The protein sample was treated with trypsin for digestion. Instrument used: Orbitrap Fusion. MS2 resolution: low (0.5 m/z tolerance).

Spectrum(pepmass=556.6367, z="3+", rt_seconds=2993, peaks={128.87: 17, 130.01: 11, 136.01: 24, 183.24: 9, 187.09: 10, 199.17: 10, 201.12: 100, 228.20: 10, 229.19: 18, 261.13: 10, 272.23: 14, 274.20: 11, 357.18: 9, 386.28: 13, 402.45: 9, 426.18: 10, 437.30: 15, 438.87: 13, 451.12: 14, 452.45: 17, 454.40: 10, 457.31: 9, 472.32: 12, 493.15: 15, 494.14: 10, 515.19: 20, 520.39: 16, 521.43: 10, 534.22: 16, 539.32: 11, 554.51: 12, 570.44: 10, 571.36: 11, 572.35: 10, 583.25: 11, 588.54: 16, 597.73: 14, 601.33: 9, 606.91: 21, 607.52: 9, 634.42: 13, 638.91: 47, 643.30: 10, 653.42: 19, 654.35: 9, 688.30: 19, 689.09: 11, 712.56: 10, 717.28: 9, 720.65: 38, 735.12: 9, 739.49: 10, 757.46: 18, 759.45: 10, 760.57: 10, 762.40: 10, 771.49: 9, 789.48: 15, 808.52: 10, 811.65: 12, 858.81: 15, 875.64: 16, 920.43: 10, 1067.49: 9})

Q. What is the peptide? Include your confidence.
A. DIYTGDKLEIM[Oxidation]ILK
Confidence: almost certain
Alternatives: -

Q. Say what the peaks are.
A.
136.01 immonium Y
201.12 a2
229.19 b2
493.15 b4
520.39 y4
588.54 y10²⁺
638.91 y11²⁺
720.65 y12²⁺
762.40 y6
875.64 y7

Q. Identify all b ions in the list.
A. b2 and b4.